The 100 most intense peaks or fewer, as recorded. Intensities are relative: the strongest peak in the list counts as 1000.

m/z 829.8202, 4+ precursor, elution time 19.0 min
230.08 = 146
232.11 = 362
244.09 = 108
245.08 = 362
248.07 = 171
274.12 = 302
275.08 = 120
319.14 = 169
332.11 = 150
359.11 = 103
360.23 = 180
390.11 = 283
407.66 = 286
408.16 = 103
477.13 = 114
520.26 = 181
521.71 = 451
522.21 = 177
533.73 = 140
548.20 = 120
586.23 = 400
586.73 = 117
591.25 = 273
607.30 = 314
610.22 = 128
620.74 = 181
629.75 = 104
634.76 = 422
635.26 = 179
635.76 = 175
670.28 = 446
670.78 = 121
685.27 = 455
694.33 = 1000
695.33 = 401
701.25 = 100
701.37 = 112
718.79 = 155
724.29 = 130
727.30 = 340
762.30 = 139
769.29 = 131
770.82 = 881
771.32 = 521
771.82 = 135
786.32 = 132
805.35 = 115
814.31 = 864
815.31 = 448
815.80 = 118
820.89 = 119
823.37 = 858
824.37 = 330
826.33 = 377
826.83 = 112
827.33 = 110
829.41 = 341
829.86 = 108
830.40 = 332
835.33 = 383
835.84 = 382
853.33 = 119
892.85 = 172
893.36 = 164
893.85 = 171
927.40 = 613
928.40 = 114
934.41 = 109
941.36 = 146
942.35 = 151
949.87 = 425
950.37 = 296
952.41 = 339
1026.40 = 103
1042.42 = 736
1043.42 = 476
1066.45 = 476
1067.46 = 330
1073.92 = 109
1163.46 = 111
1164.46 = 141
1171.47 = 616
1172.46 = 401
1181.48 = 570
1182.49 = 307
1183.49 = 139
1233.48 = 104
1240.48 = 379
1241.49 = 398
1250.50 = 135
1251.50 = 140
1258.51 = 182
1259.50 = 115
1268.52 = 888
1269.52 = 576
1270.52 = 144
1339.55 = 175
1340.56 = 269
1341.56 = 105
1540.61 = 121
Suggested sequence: (+57.02)-FNNDHEIDESC(+57.02)NDESNASDNEESSC(+57.02)GKR
Estimated confidence: outside chance, 30%
Close rivals: FNND(+57.02)HEIDESC(+57.02)NDESNASDNEESSC(+57.02)GKR, outside chance, 10%; FNNDH(+57.02)EIDESC(+57.02)NDESNASDNEESSC(+57.02)GKR, outside chance, 5%
Positional isomers that this scan does not fully resolve.
Precursor neutral mass: 3315.252 Da
Matched peaks (top candidate): 230.08 int. ND | 244.09 int. NE | 245.08 int. DE | 248.07 int. SC(+57.02) | 275.08 int. C(+57.02)N | 319.14 b2+ | 332.11 int. DES | 360.23 y3+ | 390.11 int. C(+57.02)ND | 407.66 b6++ | 408.16 b6++ isotope | 477.13 int. SC(+57.02)ND | 520.26 y4+ | 521.71 b8++ | 522.21 b8++ isotope | 533.73 y9++ | 548.20 b4+ | 586.23 b9++ | 586.73 b9++ isotope | 591.25 y10++ | 607.30 y5+ | 620.74 b10-H2O++ | 629.75 b10++ | 634.76 y11++ | 635.26 y11++ isotope | 635.76 y11++ 2nd isotope | 670.28 y12++ | 670.78 y12++ isotope | 685.27 b5+ | 694.33 y6+ | 695.33 y6+ isotope | 701.25 b11-NH3++ | 718.79 y13-NH3++ | 727.30 y13++ | 762.30 y14-NH3++ | 770.82 y14++ | 771.32 y14++ isotope | 771.82 y14++ 2nd isotope | 786.32 a6+ | 805.35 y7-H2O+ | 814.31 b6+ | 815.31 b6+ isotope | 815.80 b13-NH3++ | 823.37 y7+ | 826.33 y15-H2O++ | 826.83 y15-H2O++ isotope | 827.33 y15-H2O++ 2nd isotope | 835.33 y15++ | 835.84 y15++ isotope | 892.85 y16++ | 927.40 b7+ | 928.40 b7+ isotope | 934.41 y8-H2O+ | 941.36 y17-NH3++ | 949.87 y17++ | 950.37 y17++ isotope | 952.41 y8+ | 1042.42 b8+ | 1043.42 b8+ isotope | 1066.45 y9+ | 1067.46 y9+ isotope | 1163.46 y10-H2O+ | 1164.46 y10-NH3+ | 1171.47 b9+ | 1172.46 b9+ isotope | 1181.48 y10+ | 1182.49 y10+ isotope | 1183.49 y10+ 2nd isotope | 1240.48 b10-H2O+ | 1241.49 b10-H2O+ isotope | 1250.50 y11-H2O+ | 1251.50 y11-NH3+ | 1258.51 b10+ | 1259.50 b10+ isotope | 1268.52 y11+ | 1269.52 y11+ isotope | 1270.52 y11+ 2nd isotope | 1339.55 y12+ | 1340.56 y12+ isotope | 1341.56 y12+ 2nd isotope | 1540.61 y14+

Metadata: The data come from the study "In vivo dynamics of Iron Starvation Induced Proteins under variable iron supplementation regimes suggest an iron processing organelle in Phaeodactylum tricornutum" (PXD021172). Organism(s): Phaeodactylum tricornutum. Experimental condition: material: cells. Proteins were digested with trypsin. MS instrument: Q Exactive Plus.